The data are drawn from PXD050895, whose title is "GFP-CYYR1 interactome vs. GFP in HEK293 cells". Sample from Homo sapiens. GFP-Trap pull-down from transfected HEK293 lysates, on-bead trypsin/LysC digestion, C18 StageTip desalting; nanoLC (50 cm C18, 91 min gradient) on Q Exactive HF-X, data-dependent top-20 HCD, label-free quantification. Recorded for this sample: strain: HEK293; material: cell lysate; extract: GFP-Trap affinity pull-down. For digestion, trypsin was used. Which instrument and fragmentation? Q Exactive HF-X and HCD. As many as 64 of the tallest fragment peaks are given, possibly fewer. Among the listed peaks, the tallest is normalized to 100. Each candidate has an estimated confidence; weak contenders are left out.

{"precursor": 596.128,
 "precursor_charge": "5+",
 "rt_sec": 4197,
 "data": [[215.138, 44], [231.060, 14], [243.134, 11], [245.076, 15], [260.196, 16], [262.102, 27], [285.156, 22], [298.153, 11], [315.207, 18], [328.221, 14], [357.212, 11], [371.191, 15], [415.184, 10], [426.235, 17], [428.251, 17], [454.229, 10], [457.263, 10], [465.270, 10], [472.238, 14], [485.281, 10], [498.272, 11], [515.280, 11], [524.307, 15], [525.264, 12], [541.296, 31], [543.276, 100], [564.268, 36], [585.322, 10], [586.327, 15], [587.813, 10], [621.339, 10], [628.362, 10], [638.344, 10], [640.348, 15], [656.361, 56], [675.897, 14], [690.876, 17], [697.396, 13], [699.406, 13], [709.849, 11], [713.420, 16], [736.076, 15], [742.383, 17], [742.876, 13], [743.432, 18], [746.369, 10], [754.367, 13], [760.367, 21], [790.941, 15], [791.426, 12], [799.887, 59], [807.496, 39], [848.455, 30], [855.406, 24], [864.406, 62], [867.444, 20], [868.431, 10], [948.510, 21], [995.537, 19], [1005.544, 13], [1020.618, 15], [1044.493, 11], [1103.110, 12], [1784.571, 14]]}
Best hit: AASDIWKPVLSIDTEPRKPALFPEPAK [90%]
Mods: none
Theoretical neutral mass: 2975.6120 Da
Explained intensity: 15%
Cleavages seen: 8 of 26
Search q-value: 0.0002
Order not shown by the fragments: A1-K7, P8-L10, S11-I12, T14-E15, P16-K18, P19-F22, P23-E24, P25-K27
Marked peaks: y3 at 315.207, y4-H2O at 426.235, y9++ at 485.281, y5 at 541.296, y12++ at 675.897, y14++ at 790.941, y15++ at 848.455, y17++ at 948.510, b18-H2O++ at 995.537, y20++ at 1103.110
Likely interfering peptide: KLDDAIEDCTNAVKLDDTYIK, charge 4, m/z 596.55; its peaks: y2 at 260.196, b3 at 357.212, b4 at 472.238, y4 at 524.307, b5 at 543.276, b6 at 656.361, y7 at 867.444